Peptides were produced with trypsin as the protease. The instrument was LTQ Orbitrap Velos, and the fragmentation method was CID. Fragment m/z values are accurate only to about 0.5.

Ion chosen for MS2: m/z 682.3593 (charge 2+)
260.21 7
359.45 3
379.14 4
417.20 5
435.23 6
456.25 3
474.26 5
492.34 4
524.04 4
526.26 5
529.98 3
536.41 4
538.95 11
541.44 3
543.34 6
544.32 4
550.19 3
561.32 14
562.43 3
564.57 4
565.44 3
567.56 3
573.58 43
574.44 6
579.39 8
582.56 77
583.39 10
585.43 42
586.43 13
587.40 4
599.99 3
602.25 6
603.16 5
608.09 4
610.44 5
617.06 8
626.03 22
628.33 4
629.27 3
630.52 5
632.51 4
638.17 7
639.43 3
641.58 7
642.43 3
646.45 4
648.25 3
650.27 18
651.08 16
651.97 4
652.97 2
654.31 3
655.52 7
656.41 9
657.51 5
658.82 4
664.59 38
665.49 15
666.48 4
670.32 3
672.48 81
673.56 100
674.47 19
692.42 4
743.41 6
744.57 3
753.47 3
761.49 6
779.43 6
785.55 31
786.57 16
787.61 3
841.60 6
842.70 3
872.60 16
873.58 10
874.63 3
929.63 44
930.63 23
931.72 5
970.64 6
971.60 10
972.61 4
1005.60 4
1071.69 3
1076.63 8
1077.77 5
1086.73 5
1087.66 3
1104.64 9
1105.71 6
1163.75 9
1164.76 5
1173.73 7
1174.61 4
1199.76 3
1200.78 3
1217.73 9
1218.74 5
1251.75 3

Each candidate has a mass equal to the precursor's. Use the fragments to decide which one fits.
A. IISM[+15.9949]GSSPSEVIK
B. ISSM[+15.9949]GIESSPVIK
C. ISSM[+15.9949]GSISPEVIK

C. In terms of matched b and y ions, the counts are 9 for A, 17 for B and 20 for C.

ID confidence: 0.99
What each peak is: 673.56 p-H2O²⁺, 672.48 y6, 582.56 y11²⁺, 929.63 y9, 573.58 y11-H2O²⁺, 585.43 y5, 785.55 y7, 930.63 y9 iso1, 626.03 y12²⁺, 872.60 y8, 786.57 y7 iso1, 561.32 b6-H2O, 586.43 y5 iso1, 538.95 y10²⁺, 873.58 y8 iso1, 1217.73 b12, 1163.75 y11, 1104.64 b11, 617.06 y12-H2O²⁺, 579.39 b6, 761.49 b8-H2O, 779.43 b8, 435.23 b4, 1105.71 b11 iso1, 1218.74 b12 iso1, 417.20 b4-H2O, 474.26 b5-H2O, 1164.76 y11 iso1, 1005.60 b10, 492.34 b5, 692.42 b7, 1199.76 b12-H2O, 562.43 b6-H2O iso1, 359.45 y3